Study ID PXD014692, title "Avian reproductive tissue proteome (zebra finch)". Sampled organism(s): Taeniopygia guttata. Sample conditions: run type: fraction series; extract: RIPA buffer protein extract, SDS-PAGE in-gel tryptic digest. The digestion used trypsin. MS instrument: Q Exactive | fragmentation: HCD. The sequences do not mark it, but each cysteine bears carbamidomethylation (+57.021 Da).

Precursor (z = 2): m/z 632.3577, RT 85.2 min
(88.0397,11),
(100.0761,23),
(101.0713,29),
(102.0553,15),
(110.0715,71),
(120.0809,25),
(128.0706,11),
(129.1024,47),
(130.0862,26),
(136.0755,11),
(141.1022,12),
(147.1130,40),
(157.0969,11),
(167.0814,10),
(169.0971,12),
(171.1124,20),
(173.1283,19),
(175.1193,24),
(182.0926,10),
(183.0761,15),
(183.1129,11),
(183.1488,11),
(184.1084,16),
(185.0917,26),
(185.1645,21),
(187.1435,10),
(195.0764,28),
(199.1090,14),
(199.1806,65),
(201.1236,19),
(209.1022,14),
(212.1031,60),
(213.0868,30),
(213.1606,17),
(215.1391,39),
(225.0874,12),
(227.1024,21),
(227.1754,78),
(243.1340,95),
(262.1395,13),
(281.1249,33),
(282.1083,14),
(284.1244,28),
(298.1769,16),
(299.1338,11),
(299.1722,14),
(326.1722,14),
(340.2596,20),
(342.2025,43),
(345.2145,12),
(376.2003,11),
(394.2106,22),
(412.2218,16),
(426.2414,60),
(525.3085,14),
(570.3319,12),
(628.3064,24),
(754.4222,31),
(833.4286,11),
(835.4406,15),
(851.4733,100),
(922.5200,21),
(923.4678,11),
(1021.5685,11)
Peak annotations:
  175.1193 y1+
  570.3319 y5+
  754.4222 y7+
  851.4733 y8+
  426.2414 y8++
  922.5200 y9+
  1021.5685 y10+
  243.1340 b2+
  342.2025 b3+
  215.1391 a2+
  299.1722 internal-GQL
  101.0713 immonium Q
  102.0553 immonium E
Candidate peptides:
1. LEVAPPSPGQLR - 99%
Modifications: none
Molecular formula: C56H94N16O17
Matched intensity: 31%
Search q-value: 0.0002
Protein match: Transmembrane protein 65 (TMEM65, A0A674GJ67)
Residues: 189-200
Organism: Taeniopygia guttata
Measured neutral mass: 1262.701 Da